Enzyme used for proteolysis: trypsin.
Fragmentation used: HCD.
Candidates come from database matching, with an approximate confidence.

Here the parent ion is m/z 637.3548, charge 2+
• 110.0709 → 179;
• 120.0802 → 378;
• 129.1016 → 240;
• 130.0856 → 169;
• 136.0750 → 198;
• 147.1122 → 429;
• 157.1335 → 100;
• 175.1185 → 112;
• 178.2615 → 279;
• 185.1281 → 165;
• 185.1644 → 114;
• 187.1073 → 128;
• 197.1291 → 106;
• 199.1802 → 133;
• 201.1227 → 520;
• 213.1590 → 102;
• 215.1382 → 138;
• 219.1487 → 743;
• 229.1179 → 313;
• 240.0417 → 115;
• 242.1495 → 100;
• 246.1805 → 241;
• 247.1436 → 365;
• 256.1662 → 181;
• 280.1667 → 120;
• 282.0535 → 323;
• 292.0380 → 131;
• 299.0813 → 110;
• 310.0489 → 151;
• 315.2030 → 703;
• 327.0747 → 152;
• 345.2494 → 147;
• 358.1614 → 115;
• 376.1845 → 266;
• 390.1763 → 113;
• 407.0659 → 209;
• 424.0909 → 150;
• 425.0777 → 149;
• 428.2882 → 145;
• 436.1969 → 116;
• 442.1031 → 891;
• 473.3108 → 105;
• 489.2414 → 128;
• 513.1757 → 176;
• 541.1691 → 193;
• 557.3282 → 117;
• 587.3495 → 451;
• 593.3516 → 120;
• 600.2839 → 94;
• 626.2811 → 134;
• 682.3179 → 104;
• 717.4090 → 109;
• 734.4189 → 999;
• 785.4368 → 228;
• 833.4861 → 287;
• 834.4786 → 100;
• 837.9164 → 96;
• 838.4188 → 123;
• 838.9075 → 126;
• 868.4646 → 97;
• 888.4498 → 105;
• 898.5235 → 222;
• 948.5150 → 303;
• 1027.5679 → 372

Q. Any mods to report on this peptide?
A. No modification to report.

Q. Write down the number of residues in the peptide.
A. Its length is 11 residues.

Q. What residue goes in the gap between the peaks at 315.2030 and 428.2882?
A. The match is leucine or isoleucine (L/I): gap 113.0852, residue mass 113.0841.

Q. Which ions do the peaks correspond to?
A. a(2) 219.15, y(3) 315.20, y(2)-NH3 201.12, y(1) 147.11, immonium F 120.08, y(9) 1027.57, b(2) 247.14, b(3) 376.18, y(1)-H2O 129.10, y(7) 785.44, y(8) 898.52, y(1)-NH3 130.09, y(4) 428.29, y(5) 557.33, int(ELD) 358.16

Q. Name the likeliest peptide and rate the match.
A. {"FVELDIEIPAK": 0.99}

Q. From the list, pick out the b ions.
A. b2 and b3.

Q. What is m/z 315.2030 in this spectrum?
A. m/z 315.2030, ion y(3), the last 3 residues (PAK), charge 1+.

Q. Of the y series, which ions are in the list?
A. y1, y3, y4, y5, y7, y8 and y9.

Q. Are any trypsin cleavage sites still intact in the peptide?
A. None were missed.